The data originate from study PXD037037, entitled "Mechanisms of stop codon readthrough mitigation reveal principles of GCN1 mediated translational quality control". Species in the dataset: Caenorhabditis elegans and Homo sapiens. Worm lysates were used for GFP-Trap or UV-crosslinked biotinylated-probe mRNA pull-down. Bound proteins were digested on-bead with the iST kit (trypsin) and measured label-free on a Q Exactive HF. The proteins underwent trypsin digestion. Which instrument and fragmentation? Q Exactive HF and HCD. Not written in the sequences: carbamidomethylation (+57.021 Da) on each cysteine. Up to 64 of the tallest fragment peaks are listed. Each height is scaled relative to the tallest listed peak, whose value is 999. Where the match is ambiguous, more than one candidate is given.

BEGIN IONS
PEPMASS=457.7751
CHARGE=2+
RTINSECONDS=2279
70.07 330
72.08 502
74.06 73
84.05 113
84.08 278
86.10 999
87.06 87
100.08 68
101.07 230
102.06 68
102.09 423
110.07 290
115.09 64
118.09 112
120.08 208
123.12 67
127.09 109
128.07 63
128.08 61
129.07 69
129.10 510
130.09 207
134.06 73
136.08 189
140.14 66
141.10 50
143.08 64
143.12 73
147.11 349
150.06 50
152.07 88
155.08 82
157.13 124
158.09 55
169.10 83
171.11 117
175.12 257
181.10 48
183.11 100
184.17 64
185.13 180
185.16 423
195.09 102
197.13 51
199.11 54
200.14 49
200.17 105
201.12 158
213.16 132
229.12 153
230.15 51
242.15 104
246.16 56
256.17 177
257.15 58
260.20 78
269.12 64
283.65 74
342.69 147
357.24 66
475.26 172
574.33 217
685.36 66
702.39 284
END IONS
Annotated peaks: 175.12 is y1 | 246.16 is y2 | 475.26 is y4 | 574.33 is y5 | 702.39 is y6 | 213.16 is b2 | 158.09 is y1-NH3 | 685.36 is y6-NH3 | 342.69 is y6-H2O^2+ | 185.16 is a2 | 72.08 is V immonium | 74.06 is T immonium | 84.05 is Q-NH3 immonium | 86.10 is L/I immonium | 101.07 is Q immonium
First choice: VLQVTQAR
Confidence in the match: confident, 99%
Molecular formula: C39H71N13O12 | Calculated monoisotopic mass: 913.5345 Da | Error: +1.2 ppm | Bond coverage: 5 of 7 | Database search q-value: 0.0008 | Neutral mass: 913.536 Da | Residues whose order the peaks leave open: V1-L2, T5-Q6